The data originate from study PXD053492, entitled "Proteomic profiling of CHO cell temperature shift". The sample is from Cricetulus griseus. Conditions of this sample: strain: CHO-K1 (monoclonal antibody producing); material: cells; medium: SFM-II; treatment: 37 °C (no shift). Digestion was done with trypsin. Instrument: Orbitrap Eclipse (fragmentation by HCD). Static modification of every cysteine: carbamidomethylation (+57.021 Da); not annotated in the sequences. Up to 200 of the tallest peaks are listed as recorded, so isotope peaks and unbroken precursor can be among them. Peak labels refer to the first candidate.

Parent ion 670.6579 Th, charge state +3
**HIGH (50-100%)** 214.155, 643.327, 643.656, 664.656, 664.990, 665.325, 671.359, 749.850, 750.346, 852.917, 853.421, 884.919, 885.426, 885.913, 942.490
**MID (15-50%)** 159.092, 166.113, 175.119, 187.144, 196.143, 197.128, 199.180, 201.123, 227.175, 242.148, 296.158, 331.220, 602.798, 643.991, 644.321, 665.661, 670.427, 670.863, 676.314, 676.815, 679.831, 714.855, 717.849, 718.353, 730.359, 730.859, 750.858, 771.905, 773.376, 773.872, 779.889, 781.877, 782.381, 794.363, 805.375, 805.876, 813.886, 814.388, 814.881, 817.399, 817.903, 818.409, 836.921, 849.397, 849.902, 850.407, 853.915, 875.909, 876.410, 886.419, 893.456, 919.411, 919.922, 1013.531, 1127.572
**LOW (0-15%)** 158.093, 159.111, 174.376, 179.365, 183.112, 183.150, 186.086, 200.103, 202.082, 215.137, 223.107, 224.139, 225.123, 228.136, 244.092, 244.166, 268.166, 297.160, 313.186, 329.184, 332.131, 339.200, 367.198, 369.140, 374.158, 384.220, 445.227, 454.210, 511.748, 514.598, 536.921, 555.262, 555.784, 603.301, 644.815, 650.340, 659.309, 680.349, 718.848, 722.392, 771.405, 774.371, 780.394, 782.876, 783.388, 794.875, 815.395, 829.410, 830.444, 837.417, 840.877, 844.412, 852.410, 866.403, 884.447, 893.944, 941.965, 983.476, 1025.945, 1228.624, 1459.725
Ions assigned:
ion	m/z
y15++ 13C	885.426
prec-H2O+++ 13C	664.990
prec-H2O+++	664.656
y15++	884.919
y15-CH4SO++ 13C	853.421
prec-H2O+++ 13C2	665.325
y12++	749.850
y12++ 13C	750.346
y15-CH4SO++	852.917
a2+	214.155
y12-CH4SO++	717.849
y2++	166.113
y14++ 13C	849.902
y13++	813.886
y14++	849.397
b3-NH3+	296.158
y2+	331.220
y15-CH4SO++ 13C2	853.915
b2+	242.148
y13-CH4SO++	781.877
y15-H2O++	875.909
y14-CH4SO++	817.399
y11-CH4SO++	644.321
y12-CH4SO++ 13C	718.353
y14-CH4SO++ 13C	817.903
y15-H2O++ 13C	876.410
y14++ 13C2	850.407
y13-NH3++	805.375
y1+	175.119
y13-CH4SO++ 13C	782.381
prec-H2O+++ 13C3	665.661
y11++	676.314
y13-NH3++ 13C	805.876
y13++ 13C	814.388
y14-CH4SO++ 13C2	818.409
y11++ 13C	676.815
y10++	602.798
y10++ 13C	603.301
y1-NH3+	158.093
y12-CH4SO++ 13C2	718.848
b3+	313.186
b2-H2O+	224.139
y14-NH3++	840.877
y13-CH4SO++ 13C2	782.876
b4+	384.220
b4-NH3+	367.198
b2-NH3+	225.123
b3-NH3+ 13C	297.160
Plausible peptides: {"QLAAQFM[Oxidation]NVSLSEEDRR": 0.99}
PTMs: oxidation on M7 | Chemical formula: C83H136N26O30S | Theoretical neutral mass: 2008.9636 Da | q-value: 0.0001 | Precursor neutral mass: 2008.952 Da | Order not shown by the fragments: Q1-L2, N8-D15